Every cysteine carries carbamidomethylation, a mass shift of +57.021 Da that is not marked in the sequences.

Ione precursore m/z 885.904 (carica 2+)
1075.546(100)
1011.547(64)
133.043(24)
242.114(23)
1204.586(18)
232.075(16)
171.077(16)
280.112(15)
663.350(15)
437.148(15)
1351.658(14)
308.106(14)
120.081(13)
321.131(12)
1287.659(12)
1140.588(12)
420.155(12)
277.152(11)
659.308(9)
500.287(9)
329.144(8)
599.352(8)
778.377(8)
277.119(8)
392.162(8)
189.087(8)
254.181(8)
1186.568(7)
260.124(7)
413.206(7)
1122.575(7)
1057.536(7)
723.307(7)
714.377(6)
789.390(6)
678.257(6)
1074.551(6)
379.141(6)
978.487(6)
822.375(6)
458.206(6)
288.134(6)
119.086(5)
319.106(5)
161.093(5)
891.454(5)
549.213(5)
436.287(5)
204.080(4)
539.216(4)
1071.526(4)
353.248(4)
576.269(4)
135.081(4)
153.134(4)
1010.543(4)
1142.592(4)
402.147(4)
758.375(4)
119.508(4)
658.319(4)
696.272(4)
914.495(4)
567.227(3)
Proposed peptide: TSACFEPSLDYM[Oxidation]VTK[Label:13C(6)]
Certainty: 99%
Explained intensity: 83%; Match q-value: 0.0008; Taxon: Mus musculus; Stretches of unproven order: T1-S2
Fragment matches: imm. F = 120.081 | imm. C(cam) = 133.043 | y1 = 153.134 | a2 = 161.093 | b2-H2O = 171.077 | b2 = 189.087 | int(AC-CO) = 204.080 | int(AC) = 232.075 | b3-H2O = 242.114 | y2 = 254.181 | b3 = 260.124 | int(FE) = 277.119 | int(CF-CO) = 280.112 | int(CF) = 308.106 | int(SAC) = 319.106 | y3 = 353.248 | int(ACF) = 379.141 | a4 = 392.162 | b4-H2O = 402.147 | int(PSLD) = 413.206 | b4 = 420.155 | y4-CH4SO = 436.287 | int(CFE) = 437.148 | y4 = 500.287 | int(LDYM[Oxidation]) = 539.216 | b5-H2O = 549.213 | b5 = 567.227 | int(PSLDY) = 576.269 | y5-CH4SO = 599.352 | y5 = 663.350 | b6-H2O = 678.257 | b6 = 696.272 | y6-CH4SO = 714.377 | int(PSLDYM[Oxidation]) = 723.307 | y6 = 778.377 | y7 = 891.454 | y8-CH4SO = 914.495 | y8 = 978.487 | y9-CH4SO = 1011.547 | y9-H2O = 1057.536 | y9 = 1075.546 | y10-CH4SO = 1140.588 | y10-H2O = 1186.568 | y10 = 1204.586 | y11-CH4SO = 1287.659 | y11 = 1351.658

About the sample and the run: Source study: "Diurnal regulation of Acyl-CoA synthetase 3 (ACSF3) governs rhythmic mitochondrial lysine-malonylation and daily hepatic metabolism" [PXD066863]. The origin of the sample is Mus musculus. Recorded for this sample: material: liver; genotype: Acsf3 knockdown (sh-Acsf3); time: 21 hour; extract: anti-malonyl-lysine antibody enrichment; spike-in: heavy SILAC liver reference mix. The sample was digested using trypsin. Run on Orbitrap Exploris 480, fragmented with HCD.